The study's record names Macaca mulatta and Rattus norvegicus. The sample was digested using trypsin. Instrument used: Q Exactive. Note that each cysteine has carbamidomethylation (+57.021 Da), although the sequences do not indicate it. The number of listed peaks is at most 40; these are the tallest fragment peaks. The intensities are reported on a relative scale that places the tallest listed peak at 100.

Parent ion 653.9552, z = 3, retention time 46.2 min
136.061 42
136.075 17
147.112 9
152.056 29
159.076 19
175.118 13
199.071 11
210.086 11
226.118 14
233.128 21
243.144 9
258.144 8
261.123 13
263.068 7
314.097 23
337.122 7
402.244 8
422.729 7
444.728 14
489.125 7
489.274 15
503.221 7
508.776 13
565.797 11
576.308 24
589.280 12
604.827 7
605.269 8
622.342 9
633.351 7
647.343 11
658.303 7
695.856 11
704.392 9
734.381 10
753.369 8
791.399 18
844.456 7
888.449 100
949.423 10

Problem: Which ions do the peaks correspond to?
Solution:
- 159.08: b2
- 175.12: y1
- 243.14: internal-NK
- 261.12: internal-M(+15.99)L
- 263.07: internal-DM(+15.99)
- 402.24: y4
- 444.73: y10++
- 489.27: y5
- 508.78: y11++
- 565.80: y12++
- 576.31: y6
- 622.34: y13++
- 647.34: y7
- 695.86: y14++
- 734.38: y8
- 753.37: y15++
- 791.40: y9
- 888.45: y10

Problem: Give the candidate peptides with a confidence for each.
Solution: {"ASS(+79.97)EDM(+15.99)LNKPGSASSGVAR": "85%", "AS(+79.97)SEDM(+15.99)LNKPGSASSGVAR": "10%"}